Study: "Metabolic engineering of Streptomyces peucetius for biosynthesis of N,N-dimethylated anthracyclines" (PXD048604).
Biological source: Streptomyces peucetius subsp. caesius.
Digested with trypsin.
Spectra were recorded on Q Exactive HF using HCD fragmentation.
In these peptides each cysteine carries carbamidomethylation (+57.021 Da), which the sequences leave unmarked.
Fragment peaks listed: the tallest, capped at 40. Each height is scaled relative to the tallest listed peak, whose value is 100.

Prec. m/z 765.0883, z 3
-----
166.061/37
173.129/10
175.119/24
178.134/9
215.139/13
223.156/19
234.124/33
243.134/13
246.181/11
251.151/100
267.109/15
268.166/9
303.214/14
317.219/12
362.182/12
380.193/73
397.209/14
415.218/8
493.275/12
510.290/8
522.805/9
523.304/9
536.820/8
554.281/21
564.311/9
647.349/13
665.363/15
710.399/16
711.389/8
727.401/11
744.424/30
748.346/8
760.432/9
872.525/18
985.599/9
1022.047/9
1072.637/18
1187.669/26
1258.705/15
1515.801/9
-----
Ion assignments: 246.181 is y2 +VK, 317.219 is y3 +A, 744.424 is y7, 872.525 is y8 +K, 985.599 is y9 +I, 1072.637 is y10 +S, 536.820 is y10^2, 1187.669 is y11 +N(deam), 1258.705 is y12 +A, 1515.801 is y14 +EQ, 1022.047 is y19^2, 251.151 is b2 +IH, 380.193 is b3 +E, 493.275 is b4 +I, 564.311 is b5 +A, 665.363 is b6 +T, 727.401 is y7-NH3, 362.182 is b3-H2O, 647.349 is b6-H2O, 760.432 is b7-H2O, 223.156 is a2, 215.139 is internal TI, 243.134 is internal EI, 267.109 is internal HE, 415.218 is internal EIAT
Proposed peptide: IHEIATIEQAN(deam)SIKGQLEAVK 99%
PTMs: deamidation on N11
Formula: C100H169N27O34
Theoretical neutral mass: 2292.2325 Da
Precursor mass error: +4.6 ppm
Cleavages seen: 14 of 20
Protein: Large ribosomal subunit protein bL9 (rplI, A0ABY6IBA9)
Location: 56-76
Protein's organism: Streptomyces peucetius
Order not fixed by the main ion series: I1-H2, E8-Q9, G15-E18, V20-K21